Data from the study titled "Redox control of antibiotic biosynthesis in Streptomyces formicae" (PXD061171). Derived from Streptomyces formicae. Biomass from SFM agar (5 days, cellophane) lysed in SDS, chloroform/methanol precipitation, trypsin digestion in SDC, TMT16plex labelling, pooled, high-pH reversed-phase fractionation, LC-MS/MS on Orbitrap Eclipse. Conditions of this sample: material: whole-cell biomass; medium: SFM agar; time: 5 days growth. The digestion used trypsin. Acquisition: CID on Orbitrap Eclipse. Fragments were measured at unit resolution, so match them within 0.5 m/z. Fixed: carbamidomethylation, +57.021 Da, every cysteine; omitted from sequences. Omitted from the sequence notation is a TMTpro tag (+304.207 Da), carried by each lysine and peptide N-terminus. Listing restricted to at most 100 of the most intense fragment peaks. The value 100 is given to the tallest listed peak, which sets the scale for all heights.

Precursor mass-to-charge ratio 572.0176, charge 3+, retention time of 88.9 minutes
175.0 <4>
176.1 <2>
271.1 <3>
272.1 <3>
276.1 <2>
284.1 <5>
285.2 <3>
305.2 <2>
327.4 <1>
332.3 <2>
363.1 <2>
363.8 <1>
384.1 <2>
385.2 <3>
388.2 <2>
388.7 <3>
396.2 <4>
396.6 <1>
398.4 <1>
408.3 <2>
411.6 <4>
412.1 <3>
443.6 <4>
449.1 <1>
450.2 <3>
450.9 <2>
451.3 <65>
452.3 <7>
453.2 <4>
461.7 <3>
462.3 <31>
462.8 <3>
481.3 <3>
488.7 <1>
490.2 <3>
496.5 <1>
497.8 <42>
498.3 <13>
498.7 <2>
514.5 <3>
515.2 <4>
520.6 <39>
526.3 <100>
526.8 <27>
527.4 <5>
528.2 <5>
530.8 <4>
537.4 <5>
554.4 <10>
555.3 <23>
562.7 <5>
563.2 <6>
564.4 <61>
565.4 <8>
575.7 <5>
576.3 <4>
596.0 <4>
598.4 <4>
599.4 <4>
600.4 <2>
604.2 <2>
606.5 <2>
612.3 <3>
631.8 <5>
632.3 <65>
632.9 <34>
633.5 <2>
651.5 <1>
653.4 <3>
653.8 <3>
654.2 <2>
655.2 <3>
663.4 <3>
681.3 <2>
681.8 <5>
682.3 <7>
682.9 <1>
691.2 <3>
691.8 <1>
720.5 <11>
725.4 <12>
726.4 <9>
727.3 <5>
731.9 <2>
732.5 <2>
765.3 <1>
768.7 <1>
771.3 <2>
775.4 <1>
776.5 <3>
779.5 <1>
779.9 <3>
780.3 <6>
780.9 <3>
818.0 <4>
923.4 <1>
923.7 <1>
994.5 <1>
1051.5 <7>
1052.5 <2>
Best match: ATADLFAGVIK [99%]
Modified residues: only the fixed ones | Molecular formula: C67[13C]14H134N14[15N]4O21 | Matched intensity: 51% | Bonds covered: 6 of 10 | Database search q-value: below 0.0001 | Protein: N-formylglutamate deformylase (KY5_4836, A0A291QEE2) | Position in protein: 276-286 | Taxon: Streptomyces formicae | Neutral mass: 1713.031 Da
Fragment ions:
b5(2+) 388.7
y1 451.3
y1 M+1 452.3
b6(2+) 462.3
b7(2+) 497.8
y7(2+) or b8(2+) 526.3
y2 564.4
y2 M+1 565.4
b10(2+) 632.3
y4 720.5
b5 776.5
b7 994.5
b8 1051.5
b8 M+1 1052.5